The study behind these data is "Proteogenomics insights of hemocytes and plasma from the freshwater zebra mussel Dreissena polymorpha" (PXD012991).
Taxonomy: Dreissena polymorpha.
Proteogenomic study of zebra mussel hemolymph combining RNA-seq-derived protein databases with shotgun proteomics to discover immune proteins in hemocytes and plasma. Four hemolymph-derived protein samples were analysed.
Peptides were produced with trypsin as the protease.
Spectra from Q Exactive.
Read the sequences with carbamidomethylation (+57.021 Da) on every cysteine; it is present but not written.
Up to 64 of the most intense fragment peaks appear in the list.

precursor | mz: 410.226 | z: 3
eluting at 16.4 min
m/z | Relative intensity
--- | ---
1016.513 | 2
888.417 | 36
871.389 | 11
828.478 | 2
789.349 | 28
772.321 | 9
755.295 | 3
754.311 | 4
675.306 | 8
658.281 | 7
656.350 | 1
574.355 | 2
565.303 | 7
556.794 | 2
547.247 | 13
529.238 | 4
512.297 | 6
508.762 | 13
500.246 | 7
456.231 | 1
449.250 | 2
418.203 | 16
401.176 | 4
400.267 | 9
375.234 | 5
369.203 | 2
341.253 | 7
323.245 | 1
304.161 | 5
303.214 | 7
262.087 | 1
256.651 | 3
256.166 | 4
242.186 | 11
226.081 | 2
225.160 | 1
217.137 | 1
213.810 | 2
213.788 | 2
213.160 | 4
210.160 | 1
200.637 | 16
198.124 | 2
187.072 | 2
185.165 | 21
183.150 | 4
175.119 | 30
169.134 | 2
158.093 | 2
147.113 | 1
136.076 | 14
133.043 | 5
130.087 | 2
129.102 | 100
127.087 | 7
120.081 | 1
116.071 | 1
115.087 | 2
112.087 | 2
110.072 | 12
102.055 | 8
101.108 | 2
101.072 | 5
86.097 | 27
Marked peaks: 175.119 = y1 +R; 304.161 = y2 +E; 418.203 = y3 +N; 547.247 = y4 +E; 675.306 = y5 +Q; 789.349 = y6 +N; 888.417 = y7 +V; 1016.513 = y8 +K; 508.762 = y8^2+; 565.303 = y9^2+ +L; 213.160 = b2 +VL; 341.253 = b3 +K; 158.093 = y1-NH3; 401.176 = y3-NH3; 529.238 = y4-H2O; 658.281 = y5-NH3; 772.321 = y6-NH3; 871.389 = y7-NH3; 500.246 = y8-NH3^2+; 323.245 = b3-H2O; 185.165 = a2; 242.186 = internal LK; 86.097 = L/I immonium; 101.072 = Q immonium; 101.108 = K immonium; 102.055 = E immonium; 112.087 = R-NH3 immonium
Peptide candidates:
1. VLKVNQENER | 0.99
Monoisotopic mass: 1227.6571 Da
Explained intensity: 55%
Bonds covered: 9 of 9
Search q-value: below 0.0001
From protein: F-actin cross-linking protein (DPMN_090261, A0A9D4KXE1)
Residues: 264-273
Taxon: Dreissena polymorpha